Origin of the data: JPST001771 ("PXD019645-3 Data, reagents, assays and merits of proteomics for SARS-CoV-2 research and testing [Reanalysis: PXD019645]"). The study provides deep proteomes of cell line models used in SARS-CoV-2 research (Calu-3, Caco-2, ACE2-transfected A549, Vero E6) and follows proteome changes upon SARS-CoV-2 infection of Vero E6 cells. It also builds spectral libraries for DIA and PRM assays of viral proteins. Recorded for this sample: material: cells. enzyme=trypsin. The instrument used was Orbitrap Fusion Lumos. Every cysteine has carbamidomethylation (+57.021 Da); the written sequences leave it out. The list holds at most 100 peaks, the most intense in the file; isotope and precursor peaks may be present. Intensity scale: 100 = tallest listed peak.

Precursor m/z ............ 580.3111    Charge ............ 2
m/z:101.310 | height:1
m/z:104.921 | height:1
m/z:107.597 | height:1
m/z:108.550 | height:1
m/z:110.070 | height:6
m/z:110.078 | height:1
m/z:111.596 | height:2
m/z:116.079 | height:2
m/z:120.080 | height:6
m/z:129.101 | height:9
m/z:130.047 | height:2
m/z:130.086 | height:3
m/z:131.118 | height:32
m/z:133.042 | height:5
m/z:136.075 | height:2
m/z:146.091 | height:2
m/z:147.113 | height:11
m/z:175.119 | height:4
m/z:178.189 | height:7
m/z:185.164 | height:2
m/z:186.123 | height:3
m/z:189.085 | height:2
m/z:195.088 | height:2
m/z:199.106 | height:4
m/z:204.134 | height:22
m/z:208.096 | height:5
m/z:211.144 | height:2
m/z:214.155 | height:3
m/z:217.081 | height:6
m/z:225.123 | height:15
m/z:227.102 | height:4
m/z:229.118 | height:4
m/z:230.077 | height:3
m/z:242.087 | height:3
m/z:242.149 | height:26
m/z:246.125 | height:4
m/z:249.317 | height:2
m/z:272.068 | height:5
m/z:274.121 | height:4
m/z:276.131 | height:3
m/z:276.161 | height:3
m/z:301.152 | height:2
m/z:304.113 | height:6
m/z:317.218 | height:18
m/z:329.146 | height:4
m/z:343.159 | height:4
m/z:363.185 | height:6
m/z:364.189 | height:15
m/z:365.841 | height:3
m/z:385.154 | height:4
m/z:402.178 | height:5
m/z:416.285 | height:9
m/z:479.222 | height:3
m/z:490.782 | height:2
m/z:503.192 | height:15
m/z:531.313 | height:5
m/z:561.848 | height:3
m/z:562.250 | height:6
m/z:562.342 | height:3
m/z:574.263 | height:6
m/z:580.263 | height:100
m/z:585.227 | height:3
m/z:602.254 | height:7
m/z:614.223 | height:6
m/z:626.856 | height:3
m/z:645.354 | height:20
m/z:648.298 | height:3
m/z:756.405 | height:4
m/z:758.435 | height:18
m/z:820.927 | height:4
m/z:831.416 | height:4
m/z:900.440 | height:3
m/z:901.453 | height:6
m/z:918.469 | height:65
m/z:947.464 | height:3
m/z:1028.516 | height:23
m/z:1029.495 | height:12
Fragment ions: 147.113 -> y_1+ +K, 204.134 -> y_2+ +G, 317.218 -> y_3+ +L, 416.285 -> y_4+ +V, 531.313 -> y_5+ +D, 645.354 -> y_6+ +N, 758.435 -> y_7+ +L, 918.469 -> y_8+ +C, 242.149 -> b_2+ +LQ, 402.178 -> b_3+ +C, 129.101 -> y_1-H2O+, 130.086 -> y_1-NH3+, 186.123 -> y_2-H2O+, 1028.516 -> y_9-H2O+, 1029.495 -> y_9-NH3+, 225.123 -> b_2-NH3+, 385.154 -> b_3-NH3+, 214.155 -> a_2+, 230.077 -> int(ND), 246.125 -> int(CL-CO), 274.121 -> int(CL), 329.146 -> int(NDV), 343.159 -> int(LND), 503.192 -> int(CLND), 133.042 -> immonium C(cam)
Sequences that fit:
* LQCLNDVLGK [near certain, 99%]
Chemical formula: C49H86N14O16S
Calculated monoisotopic mass: 1158.6067 Da
Mass error: +0.8 ppm
Backbone bonds with an ion: 8 of 9
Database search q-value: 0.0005
Precursor neutral mass: 1158.608 Da
Order taken from the database: L1-Q2